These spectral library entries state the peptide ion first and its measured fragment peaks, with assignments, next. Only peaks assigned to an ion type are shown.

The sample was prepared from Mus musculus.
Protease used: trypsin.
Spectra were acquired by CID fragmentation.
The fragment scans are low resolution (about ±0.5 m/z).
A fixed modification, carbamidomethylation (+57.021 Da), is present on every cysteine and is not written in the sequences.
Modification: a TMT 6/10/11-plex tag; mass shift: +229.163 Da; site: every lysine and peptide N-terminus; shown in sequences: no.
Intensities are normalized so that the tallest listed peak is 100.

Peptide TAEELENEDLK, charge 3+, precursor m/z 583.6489
x=359.2, ab=5, annotation=y1-NH3
x=376.3, ab=100, annotation=y1
x=377.3, ab=9, annotation=y1 M+1
x=387.4, ab=5, annotation=b5++
x=424.4, ab=17, annotation=y5++
x=451.7, ab=17, annotation=b6++
x=471.2, ab=5, annotation=y2-H2O
x=489.2, ab=39, annotation=y2
x=508.8, ab=11, annotation=b7++
x=531.2, ab=5, annotation=b3
x=573.3, ab=81, annotation=b8++
x=577.9, ab=38, annotation=precursor-H2O+++
x=586.2, ab=3, annotation=y3-H2O
x=604.3, ab=36, annotation=y3
x=605.3, ab=5, annotation=y3 M+1
x=622.2, ab=17, annotation=b9-H2O++ or b9-NH3++
x=630.8, ab=52, annotation=b9++
x=660.2, ab=14, annotation=b4
x=687.4, ab=98, annotation=b10++
x=715.3, ab=2, annotation=y4-H2O
x=733.3, ab=7, annotation=y4
x=773.3, ab=17, annotation=b5
x=774.4, ab=2, annotation=b5 M+1
x=847.4, ab=6, annotation=y5
x=902.3, ab=25, annotation=b6
x=903.5, ab=3, annotation=b6 M+1
x=1016.4, ab=3, annotation=b7
x=1260.5, ab=6, annotation=b9
How sure: secure

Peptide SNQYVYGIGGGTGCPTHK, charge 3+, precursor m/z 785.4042
x=513.3, ab=4, annotation=y2
x=543.8, ab=2, annotation=y8++
x=559.3, ab=3, annotation=b3
x=601.1, ab=12, annotation=y10++
x=614.3, ab=2, annotation=y3
x=685.8, ab=4, annotation=y12++
x=711.5, ab=24, annotation=y4
x=712.6, ab=8, annotation=y4 M+1
x=722.3, ab=5, annotation=b4
x=733.1, ab=100, annotation=b13-H2O++
x=742.5, ab=2, annotation=b13++
x=767.5, ab=9, annotation=y13++
x=779.6, ab=30, annotation=precursor-H2O+++
x=821.4, ab=12, annotation=b5
x=928.4, ab=4, annotation=y6
x=984.4, ab=7, annotation=b6
x=985.4, ab=5, annotation=b6 M+1
x=1041.4, ab=8, annotation=b7
x=1042.4, ab=5, annotation=b7 M+1
x=1143.5, ab=2, annotation=y9
x=1154.5, ab=9, annotation=b8
x=1155.5, ab=7, annotation=b8 M+1
x=1200.5, ab=4, annotation=y10
x=1211.5, ab=3, annotation=b9
x=1212.6, ab=3, annotation=b9 M+1
x=1268.6, ab=2, annotation=b10
x=1643.7, ab=2, annotation=b14
x=1644.7, ab=2, annotation=b14 M+1
How sure: secure

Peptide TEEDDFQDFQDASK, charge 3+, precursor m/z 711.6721
x=376.2, ab=48, annotation=y1
x=377.1, ab=8, annotation=y1 M+1
x=389.3, ab=4, annotation=y5++
x=463.2, ab=59, annotation=y2
x=464.2, ab=13, annotation=y2 M+1
x=534.3, ab=21, annotation=y3
x=535.4, ab=6, annotation=y3 M+1
x=547.8, ab=4, annotation=b7++
x=605.5, ab=20, annotation=b8++
x=631.3, ab=6, annotation=y4-H2O
x=649.3, ab=22, annotation=y4
x=650.3, ab=6, annotation=y4 M+1
x=657.6, ab=8, annotation=y9++
x=679.0, ab=49, annotation=b9++
x=705.6, ab=18, annotation=precursor-H2O+++
x=743.0, ab=17, annotation=b10++
x=777.3, ab=9, annotation=y5
x=778.5, ab=4, annotation=y5 M+1
x=791.8, ab=10, annotation=b11-H2O++ or b11-NH3++
x=800.6, ab=39, annotation=b11++
x=819.1, ab=6, annotation=b5
x=836.2, ab=100, annotation=b12++
x=870.4, ab=8, annotation=b13-H2O++
x=879.6, ab=79, annotation=b13++
x=966.2, ab=7, annotation=b6
x=1094.3, ab=9, annotation=b7
x=1095.3, ab=8, annotation=b7 M+1
x=1209.5, ab=12, annotation=b8
x=1356.5, ab=8, annotation=b9
x=1357.5, ab=6, annotation=b9 M+1
How sure: secure